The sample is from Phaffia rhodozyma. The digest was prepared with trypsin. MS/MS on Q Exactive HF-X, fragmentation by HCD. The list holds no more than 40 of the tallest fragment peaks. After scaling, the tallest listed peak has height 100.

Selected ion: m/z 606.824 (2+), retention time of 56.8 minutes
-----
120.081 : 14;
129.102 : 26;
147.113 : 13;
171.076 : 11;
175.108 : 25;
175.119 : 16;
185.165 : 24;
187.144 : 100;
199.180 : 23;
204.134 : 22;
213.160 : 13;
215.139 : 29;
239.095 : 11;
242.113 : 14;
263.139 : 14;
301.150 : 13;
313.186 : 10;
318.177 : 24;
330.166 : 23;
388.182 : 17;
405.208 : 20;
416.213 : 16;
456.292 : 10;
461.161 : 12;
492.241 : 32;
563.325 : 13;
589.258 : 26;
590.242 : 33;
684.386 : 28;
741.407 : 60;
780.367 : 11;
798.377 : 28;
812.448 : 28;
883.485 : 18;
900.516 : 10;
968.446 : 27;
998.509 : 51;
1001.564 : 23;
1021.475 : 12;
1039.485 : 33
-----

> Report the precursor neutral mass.
It is 1211.633 Da, since (m/z − 1.00728) × 2 gives that value.

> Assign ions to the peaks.
187.144 = a2, 741.407 = y7, 998.509 = y10, 215.139 = b2, 812.448 = y8, 684.386 = y6, 330.166 = b3, 883.485 = y9, 175.119 = y1, 456.292 = y4

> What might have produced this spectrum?
TIDAAGPMPLAR
ID confidence: 99%
Could also be: none close

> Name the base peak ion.
At m/z 187.144 the ion is a2, which denotes the first 2 residues (TI), charge 1+, minus CO.

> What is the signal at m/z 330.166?
m/z 330.166: b3, the first 3 residues (TID), charge 1+.